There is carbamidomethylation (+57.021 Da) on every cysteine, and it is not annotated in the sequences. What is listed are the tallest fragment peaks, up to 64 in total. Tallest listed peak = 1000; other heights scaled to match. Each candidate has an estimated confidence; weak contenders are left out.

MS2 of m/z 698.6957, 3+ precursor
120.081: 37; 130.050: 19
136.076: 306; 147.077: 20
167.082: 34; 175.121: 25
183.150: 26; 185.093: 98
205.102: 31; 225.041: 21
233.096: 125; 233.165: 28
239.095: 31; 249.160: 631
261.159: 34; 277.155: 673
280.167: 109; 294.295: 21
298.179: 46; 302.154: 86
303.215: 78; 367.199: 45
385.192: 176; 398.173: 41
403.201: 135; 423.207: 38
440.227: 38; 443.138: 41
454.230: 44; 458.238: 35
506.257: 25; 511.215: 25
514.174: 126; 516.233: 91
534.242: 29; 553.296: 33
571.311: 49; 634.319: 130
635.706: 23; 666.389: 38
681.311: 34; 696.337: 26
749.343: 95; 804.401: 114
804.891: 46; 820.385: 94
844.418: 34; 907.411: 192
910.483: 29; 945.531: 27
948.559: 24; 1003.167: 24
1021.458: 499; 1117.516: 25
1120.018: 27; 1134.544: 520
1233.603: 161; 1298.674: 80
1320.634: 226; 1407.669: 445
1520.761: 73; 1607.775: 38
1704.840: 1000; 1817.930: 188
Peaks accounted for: 303.22: y2, 634.32: y5, 749.34: y6, 820.39: y7, 907.41: y8, 1021.46: y9, 1134.54: y10, 1233.60: y11, 1320.63: y12, 1407.67: y13, 1520.76: y14, 1607.78: y15, 804.40: y15 2+, 1704.84: y16, 1817.93: y17, 277.16: b2, 1117.52: y10-NH3, 844.42: y16-NH3 2+, 249.16: a2, 167.08: internal PS-H2O, 185.09: internal PS, 280.17: internal LPS-H2O, 298.18: internal LPS, 571.31: internal PSISSV, 136.08: immonium Y
Best match: YLLPSISSVINSADSEDRK
Posterior probability: 0.99
Elemental formula: C90H148N24O33 | Monoisotopic mass: 2093.0641 Da | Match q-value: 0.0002 | From protein: Transcription-associated protein 1 isoform X1 (LOC113501572, A0A7E5WD32) | Protein positions: 2510-2528 | Neutral mass: 2093.065 Da

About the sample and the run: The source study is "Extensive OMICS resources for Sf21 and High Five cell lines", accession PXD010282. Species listed for the study: Spodoptera frugiperda and Trichoplusia ni. Digestion: trypsin. Fragment peaks have been charge-reduced to 1+ wherever their charge could be determined.